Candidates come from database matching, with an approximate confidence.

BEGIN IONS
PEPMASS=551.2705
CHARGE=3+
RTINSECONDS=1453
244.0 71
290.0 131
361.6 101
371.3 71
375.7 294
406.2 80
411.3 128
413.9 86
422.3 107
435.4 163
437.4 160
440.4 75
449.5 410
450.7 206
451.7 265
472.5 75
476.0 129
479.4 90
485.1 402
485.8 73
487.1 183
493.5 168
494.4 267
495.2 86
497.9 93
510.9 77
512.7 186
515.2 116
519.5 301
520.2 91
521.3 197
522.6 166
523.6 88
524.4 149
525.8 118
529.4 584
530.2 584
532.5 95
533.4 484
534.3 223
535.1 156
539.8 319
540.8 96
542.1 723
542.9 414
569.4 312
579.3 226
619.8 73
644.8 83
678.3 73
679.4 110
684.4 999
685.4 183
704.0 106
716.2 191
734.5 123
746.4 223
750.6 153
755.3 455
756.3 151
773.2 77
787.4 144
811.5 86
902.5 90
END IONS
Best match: KRHGEAAFADYC[Carbamidomethyl]AR, confident, 99%
Mods: carbamidomethylation on C12 | Precursor mass error: +12.8 ppm | Share of listed intensity explained: 42% | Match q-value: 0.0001 | Precursor neutral mass: 1650.790 Da | Residues whose order the peaks leave open: K1-H3, E5-A6, A13-R14
Peaks accounted for: {"375.7": "b7++", "406.2": "y3", "422.3": "b3", "440.4": "b8-H2O++", "449.5": "b8++", "451.7": "y7++", "479.4": "b4", "485.1": "b9++", "533.4": "b10-H2O++", "542.1": "b10++", "569.4": "y4", "679.4": "b6", "684.4": "y5", "685.4": "y5 isotope", "704.0": "b12++", "750.6": "b7", "755.3": "y6", "756.3": "y6 isotope", "902.5": "y7"}

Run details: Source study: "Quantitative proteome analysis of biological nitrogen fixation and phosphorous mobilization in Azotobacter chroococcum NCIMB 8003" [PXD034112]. Cells washed in phosphate buffer, sonicated, proteins precipitated with 2D Clean-Up kit, resuspended in urea buffer; label-free LC-MS/MS on Orbitrap Fusion. The proteins underwent trypsin digestion. Instrument used: Orbitrap Fusion. Fragmentation used: CID. Fragments were measured at unit resolution, so match them within 0.5 m/z.